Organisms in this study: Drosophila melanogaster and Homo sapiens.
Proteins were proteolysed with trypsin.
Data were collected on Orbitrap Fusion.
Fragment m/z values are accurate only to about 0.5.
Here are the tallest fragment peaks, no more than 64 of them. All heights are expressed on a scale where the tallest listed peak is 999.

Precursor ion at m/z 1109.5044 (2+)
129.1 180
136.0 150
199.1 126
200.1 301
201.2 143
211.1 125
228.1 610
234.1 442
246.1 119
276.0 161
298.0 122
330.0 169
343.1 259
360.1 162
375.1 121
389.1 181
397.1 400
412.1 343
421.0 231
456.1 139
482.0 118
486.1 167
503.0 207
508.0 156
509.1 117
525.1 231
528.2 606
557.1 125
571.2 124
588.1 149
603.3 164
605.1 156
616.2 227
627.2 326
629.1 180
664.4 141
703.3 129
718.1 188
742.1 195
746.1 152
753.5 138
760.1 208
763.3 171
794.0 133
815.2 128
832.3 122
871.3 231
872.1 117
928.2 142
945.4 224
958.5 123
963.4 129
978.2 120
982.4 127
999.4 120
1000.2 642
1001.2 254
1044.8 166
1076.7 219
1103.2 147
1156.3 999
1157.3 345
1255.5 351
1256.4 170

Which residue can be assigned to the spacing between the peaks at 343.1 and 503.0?
It works out to 159.9, which fits cysteine (C) with carbamidomethylation (residue mass 160.0).

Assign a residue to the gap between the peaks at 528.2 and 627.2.
The gap equals 99.0 and corresponds to valine (V), which has a residue mass of 99.1.

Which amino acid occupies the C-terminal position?
Lysine (K)

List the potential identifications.
NLDC(cam)IM(ox)SIVGVEEDVMYSK (almost certain, 99%)

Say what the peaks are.
Y immonium 136.0
a2 200.1
b2-NH3 211.1
b2 228.1
y2 234.1
b3 343.1
y3 397.1
b4-NH3 486.1
b4 503.0
y4 528.2
a5 588.1
b5 616.2
y5 627.2
y6 742.1
b6 763.3
y7 871.3
y7 isotope 872.1
b8-H2O 945.4
b8 963.4
y8-H2O 982.4
y8 1000.2
y8 isotope 1001.2
y10 1156.3
y10 isotope 1157.3
y11 1255.5
y11 isotope 1256.4

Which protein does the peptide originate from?
FACT complex subunit spt16 (dre4, Q8IRG6, Drosophila melanogaster), residues 35 to 53.